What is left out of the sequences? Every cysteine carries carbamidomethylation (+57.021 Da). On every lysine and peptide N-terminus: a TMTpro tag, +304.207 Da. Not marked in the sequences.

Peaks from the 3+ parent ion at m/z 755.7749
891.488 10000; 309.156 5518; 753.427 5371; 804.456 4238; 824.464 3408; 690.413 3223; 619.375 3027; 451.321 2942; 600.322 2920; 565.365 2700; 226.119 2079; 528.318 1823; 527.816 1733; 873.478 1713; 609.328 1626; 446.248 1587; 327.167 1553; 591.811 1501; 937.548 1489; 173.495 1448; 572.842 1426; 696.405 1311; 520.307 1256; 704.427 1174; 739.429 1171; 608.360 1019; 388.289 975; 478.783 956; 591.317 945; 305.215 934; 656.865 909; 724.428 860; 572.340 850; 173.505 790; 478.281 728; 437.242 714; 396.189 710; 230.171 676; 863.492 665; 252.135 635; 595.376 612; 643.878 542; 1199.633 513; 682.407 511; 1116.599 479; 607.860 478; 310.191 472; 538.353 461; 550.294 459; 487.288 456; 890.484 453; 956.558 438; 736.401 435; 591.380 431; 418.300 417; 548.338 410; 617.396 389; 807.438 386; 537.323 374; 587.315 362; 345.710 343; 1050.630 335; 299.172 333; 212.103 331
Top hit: LAGASPATVAAAAAVGSGSK (prob. 90%)
Molecular formula: C86[13C]14H171N23[15N]4O31
Theoretical neutral mass: 2264.2985 Da
Bond coverage: 8 of 19
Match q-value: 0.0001
Taxon: Mus musculus
Measured neutral mass: 2264.303 Da
Stretches of unproven order: A2-A4, P6-V15
Fragment annotation: y(1) = 451.321; b(5) = 704.427; y(5) = 739.429; cleaved tag = 305.215; y(3) = 595.376; y(4) = 682.407; y(2) = 538.353; b(1) = 418.300; b(4) = 617.396

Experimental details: Organism(s): Mus musculus. Protein cleavage by trypsin. Instrument: Orbitrap Fusion; fragmentation: HCD.